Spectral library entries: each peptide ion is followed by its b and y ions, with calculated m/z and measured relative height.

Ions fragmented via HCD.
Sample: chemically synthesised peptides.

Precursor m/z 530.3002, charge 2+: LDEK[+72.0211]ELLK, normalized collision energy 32
147.113 50 y1
229.118 48 b2
260.197 21 y2
344.163 3 b5^2+
351.723 2 y5^2+
358.161 10 b3
373.281 11 y3
400.705 1 b6^2+
416.245 6 y6^2+
457.247 2 b7^2+
473.758 1 y7^2+
502.324 14 y4
558.277 7 b4
687.320 18 b5
702.440 31 y5
800.404 5 b6
831.482 63 y6
913.488 1 b7
946.509 100 y7

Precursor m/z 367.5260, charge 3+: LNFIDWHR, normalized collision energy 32
156.593 3 y2^2+
175.119 30 y1
228.134 14 b2
249.632 11 y3^2+
307.146 19 y4^2+
312.178 32 y2
363.688 10 y5^2+
375.203 7 b3
437.222 13 y6^2+
494.243 8 y7^2+
498.257 52 y3
603.314 2 b5
613.284 100 y4
726.368 46 y5
873.437 3 y6

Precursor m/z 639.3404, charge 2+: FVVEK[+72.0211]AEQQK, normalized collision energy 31
147.113 13 y1
247.144 100 b2
275.171 12 y2
338.189 1 b5^2+
346.213 12 b3
373.708 1 b6^2+
402.217 8 y6^2+
403.230 14 y3
466.738 4 y7^2+
475.255 5 b4
516.272 9 y8^2+
532.273 20 y4
565.806 1 y9^2+
566.288 1 b9^2+
603.310 40 y5
675.371 2 b5
746.408 2 b6
803.426 38 y6
875.451 1 b7
932.468 49 y7
1003.509 1 b8
1031.537 67 y8
1130.605 4 y9

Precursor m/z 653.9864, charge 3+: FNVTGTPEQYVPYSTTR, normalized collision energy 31
175.119 22 y1
262.119 26 b2
361.187 3 b3
362.685 10 y6^2+
377.214 5 y3
412.219 4 y7^2+
464.246 10 y4
519.256 1 b5
620.304 10 b6
622.301 1 y10^2+
627.310 9 y5
721.352 1 y12^2+
724.362 100 y6
800.386 1 y14^2+
823.431 22 y7
846.399 3 b8
974.458 5 b9
986.494 5 y8
1114.553 1 y9
1137.521 4 b10
1236.589 1 b11
1243.595 1 y10
1340.648 1 y11

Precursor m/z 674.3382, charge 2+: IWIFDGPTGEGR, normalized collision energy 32
175.119 6 y1
232.140 10 y2
300.171 100 b2
308.656 1 y6^2+
337.167 1 y7^2+
361.183 1 y3
394.680 1 y8^2+
413.255 9 b3
418.204 4 y4
468.215 2 y9^2+
519.252 2 y5
524.757 1 y10^2+
560.323 1 b4
616.305 13 y6
617.796 1 y11^2+
673.326 69 y7
675.350 8 b5
788.353 28 y8
930.472 1 b8
935.422 69 y9
987.493 1 b9
1048.506 59 y10
1234.585 4 y11

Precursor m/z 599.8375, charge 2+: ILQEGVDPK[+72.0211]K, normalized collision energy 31
147.113 13 y1
227.175 36 b2
347.229 8 y2
355.234 14 b3
358.203 1 y6^2+
444.282 100 y3
484.277 4 b4
486.753 6 y8^2+
541.298 4 b5
543.295 2 y9^2+
559.309 21 y4
640.366 1 b6
658.377 8 y5
715.398 34 y6
755.393 1 b7
844.441 44 y7
972.500 22 y8
1085.584 12 y9

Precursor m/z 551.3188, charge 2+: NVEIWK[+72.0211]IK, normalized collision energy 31
147.113 14 y1
214.119 62 b2
260.197 12 y2
323.700 2 y4^2+
343.161 29 b3
380.242 4 y5^2+
444.763 1 y6^2+
456.245 3 b4
460.313 28 y3
494.297 2 y7^2+
646.392 58 y4
759.476 46 y5
842.441 2 b6
888.519 100 y6
955.525 1 b7
987.587 2 y7

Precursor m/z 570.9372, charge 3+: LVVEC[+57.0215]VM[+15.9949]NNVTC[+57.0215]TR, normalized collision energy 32
175.119 90 y1
213.160 100 b2
276.167 16 y2
312.228 10 b3
318.660 2 y5^2+
375.682 1 y6^2+
441.271 5 b4
750.356 3 y6
799.360 6 y13^2+
847.405 3 b7
1011.435 2 y8
1110.503 1 y9
1174.559 2 b10

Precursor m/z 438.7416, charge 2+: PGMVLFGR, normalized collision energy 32
155.081 72 b2
175.119 27 y1
232.140 6 y2
246.650 1 y4^2+
286.122 36 b3
379.209 20 y3
385.190 11 b4
390.215 1 y7^2+
492.293 54 y4
498.274 5 b5
591.361 50 y5
722.402 39 y6
779.423 100 y7

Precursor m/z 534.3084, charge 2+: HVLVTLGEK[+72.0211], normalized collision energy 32
110.071 100 Imm-H
237.135 63 b2
332.213 11 b6^2+
348.177 2 y2
350.219 9 b3
405.198 17 y3
449.287 2 b4
518.282 9 y4
550.335 3 b5
619.330 21 y5
663.419 6 b6
718.398 6 y6
720.440 4 b7
831.482 69 y7
930.551 30 y8